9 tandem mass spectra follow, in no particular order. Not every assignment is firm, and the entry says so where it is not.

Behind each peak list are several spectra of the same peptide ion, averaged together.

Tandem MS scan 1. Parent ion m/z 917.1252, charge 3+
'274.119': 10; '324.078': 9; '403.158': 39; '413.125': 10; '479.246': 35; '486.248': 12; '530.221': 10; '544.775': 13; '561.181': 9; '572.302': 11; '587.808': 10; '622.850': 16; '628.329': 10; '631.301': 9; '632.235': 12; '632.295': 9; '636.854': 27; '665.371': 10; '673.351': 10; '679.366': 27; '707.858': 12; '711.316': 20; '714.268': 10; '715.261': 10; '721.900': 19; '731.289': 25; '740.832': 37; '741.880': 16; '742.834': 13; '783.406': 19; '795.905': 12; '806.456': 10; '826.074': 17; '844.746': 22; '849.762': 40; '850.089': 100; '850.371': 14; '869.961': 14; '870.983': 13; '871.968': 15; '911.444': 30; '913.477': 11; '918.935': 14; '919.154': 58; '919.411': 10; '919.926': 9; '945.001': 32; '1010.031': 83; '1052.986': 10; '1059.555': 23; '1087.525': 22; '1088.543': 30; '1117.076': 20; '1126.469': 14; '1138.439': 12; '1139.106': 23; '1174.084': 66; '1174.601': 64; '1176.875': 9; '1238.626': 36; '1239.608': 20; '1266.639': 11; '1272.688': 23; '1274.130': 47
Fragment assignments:
- 572.302: y6
- 673.351: y7 +T
- 1087.525: y11
- 806.456: y16(2+)
- 870.983: y17(2+) +E
- 1010.031: y19(2+) +MF
- 1059.555: y20(2+) +V
- 1117.076: y21(2+) +N[Deamidated]
- 1174.084: y22(2+) +N
- 1238.626: y23(2+) +E
- 826.074: y23(3+)
- 1274.130: y24(2+) +A
- 849.762: y24(3+)
- 274.119: b3 +AMA
- 403.158: b4 +E
- 632.235: b6 +NN[Deamidated]
- 731.289: b7 +V
- 1138.439: b10 +MFE
- 1266.639: b24(2+)
- 714.268: b7-NH3
- 911.444: precursor-NH3(3+)
- 850.089: y24(3+) isotope
- 1174.601: y22(2+) isotope
Leading candidate: AMAENN[Deamidated]VMFEGILLKPSMVTPGAEAK
Confidence: favoured
Could also be: AMAEN[Deamidated]NVMFEGILLKPSMVTPGAEAK [outside chance]
These differ only in where the modification sits.

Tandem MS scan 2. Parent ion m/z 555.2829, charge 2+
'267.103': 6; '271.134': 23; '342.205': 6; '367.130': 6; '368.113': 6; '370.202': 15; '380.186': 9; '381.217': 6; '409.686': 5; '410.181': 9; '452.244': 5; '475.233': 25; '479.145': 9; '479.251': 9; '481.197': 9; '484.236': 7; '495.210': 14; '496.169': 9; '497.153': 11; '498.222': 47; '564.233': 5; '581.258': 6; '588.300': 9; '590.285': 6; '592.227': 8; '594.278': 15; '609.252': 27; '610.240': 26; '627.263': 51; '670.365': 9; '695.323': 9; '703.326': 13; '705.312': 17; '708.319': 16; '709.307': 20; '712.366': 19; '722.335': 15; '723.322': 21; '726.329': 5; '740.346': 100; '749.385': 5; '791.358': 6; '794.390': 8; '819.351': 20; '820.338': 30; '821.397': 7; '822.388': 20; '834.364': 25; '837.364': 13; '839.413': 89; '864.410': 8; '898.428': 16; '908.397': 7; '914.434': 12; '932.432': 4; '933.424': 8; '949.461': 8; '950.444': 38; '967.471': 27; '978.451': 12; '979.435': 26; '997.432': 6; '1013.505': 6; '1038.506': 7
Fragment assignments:
- 498.222: y4
- 627.263: y5 +E
- 740.346: y6 +I
- 839.413: y7 +V
- 967.471: y8 +Q
- 484.236: y8(2+)
- 1038.506: y9 +A
- 271.134: b3 +AAQ
- 370.202: b4 +V
- 749.385: b7 +IEH
- 864.410: b8 +D
- 978.451: b9 +N
- 481.197: y4-NH3
- 609.252: y5-H2O
- 610.240: y5-NH3
- 722.335: y6-H2O
- 723.322: y6-NH3
- 821.397: y7-H2O
- 822.388: y7-NH3
- 949.461: y8-H2O
- 950.444: y8-NH3
- 475.233: y8-H2O(2+)
- 342.205: a4
- 267.103: int(EH)
- 367.130: int(HDN)
- 380.186: int(IEH)
- 479.251: int(VIEH)
- 495.210: int(IEHD)
- 496.169: int(EHDN)
Leading candidate: AAQVIEHDNL
Confidence: secure
Residues the ladder does not order: none

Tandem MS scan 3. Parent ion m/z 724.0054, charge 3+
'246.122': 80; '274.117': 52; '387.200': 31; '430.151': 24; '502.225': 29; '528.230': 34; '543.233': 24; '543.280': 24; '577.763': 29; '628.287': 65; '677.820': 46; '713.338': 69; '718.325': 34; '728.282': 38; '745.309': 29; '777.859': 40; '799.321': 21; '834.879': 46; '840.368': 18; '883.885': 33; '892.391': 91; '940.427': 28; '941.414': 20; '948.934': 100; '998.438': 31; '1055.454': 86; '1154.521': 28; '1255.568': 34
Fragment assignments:
- 543.280: y5
- 840.368: y7 +C[Carbamidomethyl]H
- 941.414: y8 +T
- 998.438: y9 +G
- 1055.454: y10 +G
- 528.230: y10(2+)
- 1154.521: y11 +V
- 577.763: y11(2+)
- 1255.568: y12 +T
- 628.287: y12(2+)
- 677.820: y13(2+) +V
- 713.338: y14(2+) +A
- 777.859: y15(2+) +E
- 834.879: y16(2+) +N
- 892.391: y17(2+) +D
- 948.934: y18(2+) +L
- 274.117: b2 +C[Carbamidomethyl]L
- 387.200: b3 +L
- 502.225: b4 +D
- 745.309: b6 +NE
- 883.885: y17-NH3(2+)
- 940.427: y18-NH3(2+)
- 728.282: b6-NH3
- 799.321: b7-NH3
- 246.122: a2
- 718.325: precursor-NH3(3+)
- 430.151: int(DNEA)
Leading candidate: C[Carbamidomethyl]LLDNEAVTVGGTC[Carbamidomethyl]HSHATK
Confidence: secure
Protein's organism: Zea mays; Residues the ladder does not order: C1-L2, C14-H15, S16-K20

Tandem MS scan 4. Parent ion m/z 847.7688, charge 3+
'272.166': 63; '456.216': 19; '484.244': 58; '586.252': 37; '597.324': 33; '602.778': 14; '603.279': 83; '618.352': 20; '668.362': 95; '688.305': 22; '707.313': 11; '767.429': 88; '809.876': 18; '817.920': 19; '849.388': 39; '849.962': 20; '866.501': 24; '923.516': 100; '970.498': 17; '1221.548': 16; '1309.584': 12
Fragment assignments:
- 272.166: y2 +PR
- 484.244: y4 +PD
- 597.324: y5 +I
- 668.362: y6 +A
- 767.429: y7 +V
- 866.501: y8 +V
- 923.516: y9 +G
- 456.216: b5
- 603.279: b6 +F
- 1221.548: b11
- 586.252: b6-NH3
Leading candidate: AQAANFPFC[Carbamidomethyl]TISPNVGVVAIPDPR
Confidence: probable
Residues the ladder does not order: A1-N5, P7-I11, S12-V15, P21-D22, P23-R24

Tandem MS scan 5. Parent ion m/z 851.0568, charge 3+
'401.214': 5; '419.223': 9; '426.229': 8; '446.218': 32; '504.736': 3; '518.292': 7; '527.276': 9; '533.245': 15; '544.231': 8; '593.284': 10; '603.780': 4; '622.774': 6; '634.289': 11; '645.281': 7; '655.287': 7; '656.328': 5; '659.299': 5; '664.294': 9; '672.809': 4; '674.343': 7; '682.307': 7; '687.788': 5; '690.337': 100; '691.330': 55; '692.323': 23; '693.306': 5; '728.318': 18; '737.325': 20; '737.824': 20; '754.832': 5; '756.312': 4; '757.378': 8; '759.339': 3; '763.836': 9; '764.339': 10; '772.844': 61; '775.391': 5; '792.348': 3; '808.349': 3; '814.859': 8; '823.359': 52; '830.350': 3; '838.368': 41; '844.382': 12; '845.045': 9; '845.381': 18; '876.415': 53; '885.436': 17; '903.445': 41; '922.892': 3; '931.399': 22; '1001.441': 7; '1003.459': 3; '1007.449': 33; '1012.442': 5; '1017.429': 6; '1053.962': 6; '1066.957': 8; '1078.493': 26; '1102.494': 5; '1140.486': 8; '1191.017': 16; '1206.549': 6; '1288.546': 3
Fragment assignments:
- 446.218: y4
- 593.284: y5 +F
- 690.337: y6 +P
- 876.415: y7 +W
- 1007.449: y8 +M
- 1078.493: y9 +A
- 1206.549: y10 +Q
- 603.780: y10(2+)
- 1017.429: y18(2+)
- 1066.957: y19(2+) +V
- 1140.486: y20(2+) +F
- 1191.017: y21(2+) +T
- 419.223: b4
- 518.292: b5 +V
- 622.774: b12(2+)
- 737.325: b14(2+) +TQ
- 772.844: b15(2+) +A
- 838.368: b16(2+) +M
- 931.399: b17(2+) +W
- 401.214: b4-H2O
- 664.294: b13-H2O(2+)
- 728.318: b14-H2O(2+)
- 763.836: b15-H2O(2+)
- 764.339: b15-NH3(2+)
- 922.892: b17-NH3(2+)
- 845.045: precursor-H2O(3+)
- 845.381: precursor-NH3(3+)
- 544.231: int(PFPSD)
- 691.330: y6 isotope
- 692.323: y6 2nd isotope
- 737.824: b14(2+) isotope
Leading candidate: AVTFVDNHDTGSTQAMWPFPSDK
Confidence: secure
Residues the ladder does not order: A1-V2, D6-S12, P20-K23

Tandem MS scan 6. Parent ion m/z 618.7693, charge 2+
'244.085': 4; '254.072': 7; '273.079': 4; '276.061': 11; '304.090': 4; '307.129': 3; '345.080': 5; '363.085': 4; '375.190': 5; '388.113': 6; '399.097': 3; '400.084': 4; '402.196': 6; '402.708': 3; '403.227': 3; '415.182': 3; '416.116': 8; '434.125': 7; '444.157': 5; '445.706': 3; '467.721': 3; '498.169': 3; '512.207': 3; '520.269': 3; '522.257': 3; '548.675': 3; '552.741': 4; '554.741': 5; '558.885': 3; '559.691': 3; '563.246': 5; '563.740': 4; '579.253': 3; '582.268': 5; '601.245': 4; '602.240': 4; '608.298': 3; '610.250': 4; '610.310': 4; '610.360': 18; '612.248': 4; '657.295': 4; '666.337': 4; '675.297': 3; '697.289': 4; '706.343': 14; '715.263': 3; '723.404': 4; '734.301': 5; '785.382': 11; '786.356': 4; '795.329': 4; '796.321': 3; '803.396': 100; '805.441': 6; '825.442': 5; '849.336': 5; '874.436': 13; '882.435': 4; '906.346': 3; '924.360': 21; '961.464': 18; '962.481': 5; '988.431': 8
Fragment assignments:
- 375.190: y3 +NNK
- 522.257: y4 +F
- 706.343: y6 +PS
- 803.396: y7 +P
- 402.196: y7(2+)
- 874.436: y8 +A
- 961.464: y9 +S
- 276.061: b2 +DC[Carbamidomethyl]
- 363.085: b3 +S
- 434.125: b4 +A
- 715.263: b7 +PPS
- 785.382: y7-H2O
- 786.356: y7-NH3
- 552.741: y10-NH3(2+)
- 345.080: b3-H2O
- 416.116: b4-H2O
- 610.250: precursor-NH3(2+)
- 657.295: int(PPSFNN)
- 962.481: y9 isotope
Leading candidate: DC[Carbamidomethyl]SAPPSFNNK
Confidence: secure
Residues the ladder does not order: D1-C2, P6-S7, N9-K11

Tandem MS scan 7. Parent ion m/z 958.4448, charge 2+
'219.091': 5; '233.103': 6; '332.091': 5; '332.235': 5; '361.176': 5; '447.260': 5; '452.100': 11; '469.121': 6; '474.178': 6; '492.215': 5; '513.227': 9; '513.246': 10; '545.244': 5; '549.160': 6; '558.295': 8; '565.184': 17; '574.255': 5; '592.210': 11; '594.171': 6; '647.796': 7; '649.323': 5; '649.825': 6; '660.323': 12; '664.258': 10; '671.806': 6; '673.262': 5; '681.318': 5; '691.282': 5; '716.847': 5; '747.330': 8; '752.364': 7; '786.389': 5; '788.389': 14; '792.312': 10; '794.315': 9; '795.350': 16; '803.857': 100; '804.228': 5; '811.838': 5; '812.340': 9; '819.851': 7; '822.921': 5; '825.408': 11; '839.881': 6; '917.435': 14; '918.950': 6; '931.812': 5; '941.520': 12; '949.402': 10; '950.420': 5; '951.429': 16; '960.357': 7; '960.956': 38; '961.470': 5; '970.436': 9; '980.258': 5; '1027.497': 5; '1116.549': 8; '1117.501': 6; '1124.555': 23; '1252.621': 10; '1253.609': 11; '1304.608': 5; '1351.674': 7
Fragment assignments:
- 825.408: y8
- 1027.497: y10 +TT
- 1124.555: y11 +P
- 1252.621: y12 +Q
- 1351.674: y13 +V
- 452.100: b3 +C[Carbamidomethyl]MC[Carbamidomethyl]
- 565.184: b4 +I
- 664.258: b5 +V
- 792.312: b6 +Q
- 1253.609: y12 isotope
Leading candidate: C[Carbamidomethyl]MC[Carbamidomethyl]IVQPTTPANEPAAR
Confidence: probable
Residues the ladder does not order: C1-C3, P10-R17

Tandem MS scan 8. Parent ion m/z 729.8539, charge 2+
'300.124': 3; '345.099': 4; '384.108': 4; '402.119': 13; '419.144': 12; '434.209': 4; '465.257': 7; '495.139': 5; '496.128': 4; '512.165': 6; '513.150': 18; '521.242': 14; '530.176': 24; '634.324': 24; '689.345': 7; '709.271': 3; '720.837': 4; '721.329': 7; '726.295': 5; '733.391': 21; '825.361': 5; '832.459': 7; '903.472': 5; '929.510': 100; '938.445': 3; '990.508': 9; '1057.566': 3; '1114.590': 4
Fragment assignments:
- 434.209: y3 +C[Carbamidomethyl]VR
- 521.242: y4 +S
- 634.324: y5 +L
- 733.391: y6 +V
- 832.459: y7 +V
- 929.510: y8 +P
- 465.257: y8(2+)
- 1057.566: y9 +Q
- 1114.590: y10 +G
- 345.099: b3 +DDN
- 402.119: b4 +G
- 530.176: b5 +Q
- 726.295: b7 +PV
- 825.361: b8 +V
- 938.445: b9 +L
- 384.108: b4-H2O
- 512.165: b5-H2O
- 513.150: b5-NH3
- 709.271: b7-NH3
- 720.837: precursor-H2O(2+)
- 721.329: precursor-NH3(2+)
- 300.124: int(NGQ)
Leading candidate: DDNGQPVVLSC[Carbamidomethyl]VR
Confidence: secure
Residues the ladder does not order: D1-N3, C11-R13

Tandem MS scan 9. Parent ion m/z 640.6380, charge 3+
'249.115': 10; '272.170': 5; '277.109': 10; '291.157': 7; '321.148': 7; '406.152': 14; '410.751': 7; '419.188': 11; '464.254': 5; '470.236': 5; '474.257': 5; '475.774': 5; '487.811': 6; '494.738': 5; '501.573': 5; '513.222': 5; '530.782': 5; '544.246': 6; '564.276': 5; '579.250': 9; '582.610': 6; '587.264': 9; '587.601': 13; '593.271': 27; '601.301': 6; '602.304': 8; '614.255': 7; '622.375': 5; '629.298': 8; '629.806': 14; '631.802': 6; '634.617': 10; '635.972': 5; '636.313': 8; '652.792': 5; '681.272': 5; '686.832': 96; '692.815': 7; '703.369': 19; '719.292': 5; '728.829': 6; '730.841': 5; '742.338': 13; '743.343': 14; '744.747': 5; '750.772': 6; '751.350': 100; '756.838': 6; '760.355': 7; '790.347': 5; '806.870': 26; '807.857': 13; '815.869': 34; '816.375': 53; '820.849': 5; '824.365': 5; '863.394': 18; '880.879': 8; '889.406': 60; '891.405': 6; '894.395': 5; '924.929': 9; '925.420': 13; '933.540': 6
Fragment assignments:
- 464.254: y4
- 891.405: y8
- 494.738: y9(2+) +P
- 601.301: y11(2+) +GR
- 629.806: y12(2+) +G
- 686.832: y13(2+) +N
- 751.350: y14(2+) +E
- 815.869: y15(2+) +E
- 544.246: y15(3+)
- 889.406: y16(2+) +F
- 593.271: y16(3+)
- 924.929: y17(2+) +A
- 419.188: b4
- 719.292: b7 +ENG
- 728.829: b14(2+)
- 564.276: y10-NH3(2+)
- 742.338: y14-H2O(2+)
- 806.870: y15-H2O(2+)
- 880.879: y16-NH3(2+)
- 614.255: b12-H2O(2+)
- 634.617: precursor-H2O(3+)
- 406.152: int(FEE)
- 470.236: int(RPES)
- 816.375: y15(2+) isotope
- 925.420: y17(2+) isotope
Leading candidate: AAFEENGGRPESNPFAAR
Confidence: secure
Residues the ladder does not order: G8-R9, E11-P14, F15-R18

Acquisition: The sample is from Zea mays. Ions fragmented via CID.